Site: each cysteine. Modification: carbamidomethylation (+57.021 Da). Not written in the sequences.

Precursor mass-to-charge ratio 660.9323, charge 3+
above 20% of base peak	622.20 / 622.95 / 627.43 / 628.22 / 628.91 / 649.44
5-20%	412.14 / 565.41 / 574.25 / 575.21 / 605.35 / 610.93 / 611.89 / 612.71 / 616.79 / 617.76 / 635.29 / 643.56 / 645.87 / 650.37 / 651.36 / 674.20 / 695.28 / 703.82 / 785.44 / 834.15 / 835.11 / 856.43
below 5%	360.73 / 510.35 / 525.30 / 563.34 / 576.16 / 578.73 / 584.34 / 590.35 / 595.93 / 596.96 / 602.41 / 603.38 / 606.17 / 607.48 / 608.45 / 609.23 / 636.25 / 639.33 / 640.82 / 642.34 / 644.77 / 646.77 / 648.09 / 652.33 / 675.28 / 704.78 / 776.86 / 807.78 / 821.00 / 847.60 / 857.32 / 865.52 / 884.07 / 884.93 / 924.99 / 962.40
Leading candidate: NHRESNS[+79.9663]NQCVYAAHN (prob. 0.60); or NHRES[+79.9663]NSNQCVYAAHN (prob. 0.35)
Annotation for the leading candidate:
y4: 412.14
y5: 575.21
y6: 674.20
y7: 834.15
y8: 962.40
y10++: 622.20
b9++: 574.25
b11++: 703.82
b9-H3PO4++: 525.30
b10-H3PO4++: 605.35
parent-H3PO4+++: 628.22
y5 isotope: 576.16
y6 isotope: 675.28
y7 isotope: 835.11

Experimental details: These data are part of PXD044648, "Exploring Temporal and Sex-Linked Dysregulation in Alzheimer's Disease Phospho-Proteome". Sampled organism(s): Mus musculus. Conditions of this sample: material: hippocampus; time: 9 months of age; extract: TiO2-enriched phosphopeptides. Enzyme: trypsin. Mass spectrometer LTQ Orbitrap Elite, fragmentation CID. Fragment masses are of low resolution, good to about 0.5 m/z.